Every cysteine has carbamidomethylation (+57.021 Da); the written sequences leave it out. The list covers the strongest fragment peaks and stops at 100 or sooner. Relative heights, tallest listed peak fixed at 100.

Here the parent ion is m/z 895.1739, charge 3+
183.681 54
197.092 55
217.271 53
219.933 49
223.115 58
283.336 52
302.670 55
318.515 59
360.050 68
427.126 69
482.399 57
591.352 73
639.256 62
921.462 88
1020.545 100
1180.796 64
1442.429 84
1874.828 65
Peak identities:
ion	m/z
y_5	591.352
y_8	921.462
y_9	1020.545
b_2-NH3	197.092
What it could be:
1) VNPINFITLASPLLGIVTDNPAYIK, probability 0.60
2) other, probability 0.40

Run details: The sample analysed here came from Saccharomyces cerevisiae. Experimental condition: material: affinity pull-down eluate. Digestion was done with trypsin. Acquisition instrument: Orbitrap Fusion Lumos. Note that fragments of known charge are reported as if singly charged.